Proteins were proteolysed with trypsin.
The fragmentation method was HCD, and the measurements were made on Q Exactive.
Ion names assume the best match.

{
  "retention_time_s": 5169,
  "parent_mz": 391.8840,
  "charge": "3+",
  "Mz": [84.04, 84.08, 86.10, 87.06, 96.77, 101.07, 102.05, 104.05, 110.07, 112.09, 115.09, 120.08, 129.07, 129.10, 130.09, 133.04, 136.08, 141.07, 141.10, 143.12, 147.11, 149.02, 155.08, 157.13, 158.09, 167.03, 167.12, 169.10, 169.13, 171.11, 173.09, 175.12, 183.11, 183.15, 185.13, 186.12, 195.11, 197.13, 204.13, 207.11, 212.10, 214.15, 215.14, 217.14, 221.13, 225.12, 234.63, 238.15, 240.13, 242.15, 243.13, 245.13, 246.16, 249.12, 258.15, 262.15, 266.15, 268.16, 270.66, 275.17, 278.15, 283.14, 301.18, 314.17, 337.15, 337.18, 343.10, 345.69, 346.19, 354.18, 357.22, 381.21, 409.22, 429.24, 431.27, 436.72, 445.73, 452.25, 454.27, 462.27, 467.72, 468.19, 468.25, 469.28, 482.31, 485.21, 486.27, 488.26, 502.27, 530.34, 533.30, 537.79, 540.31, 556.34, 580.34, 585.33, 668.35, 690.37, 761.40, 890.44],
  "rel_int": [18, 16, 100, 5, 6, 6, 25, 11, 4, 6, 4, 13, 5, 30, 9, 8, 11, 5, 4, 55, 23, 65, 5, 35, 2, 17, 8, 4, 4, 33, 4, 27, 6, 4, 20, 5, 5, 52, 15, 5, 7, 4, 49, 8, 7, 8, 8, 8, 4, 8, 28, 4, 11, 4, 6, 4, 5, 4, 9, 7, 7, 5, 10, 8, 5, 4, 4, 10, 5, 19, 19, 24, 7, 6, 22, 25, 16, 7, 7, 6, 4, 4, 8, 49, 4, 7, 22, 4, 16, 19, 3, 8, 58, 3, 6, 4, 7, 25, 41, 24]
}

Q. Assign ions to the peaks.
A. y1 +R (175.12); y2 +A (246.16); y3 +K(cam) (431.27); y4 +V (530.34); y5 +C(cam) (690.37); y5++ (345.69); y6 +A (761.40); y6++ (381.21); y7 +E (890.44); y7++ (445.73); y8++ +L (502.27); y9++ +A (537.79); b2 +VA (171.11); y1-NH3 (158.09); y7-H2O++ (436.72); a2 (143.12); ALE internal (314.17); Imm-E-H2O (84.04); Imm-L/I (86.10); Imm-E (102.05); Imm-R-NH3 (112.09); Imm-C(cam) (133.04)

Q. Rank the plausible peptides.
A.
#1 VALEAC(cam)VK(cam)AR 90%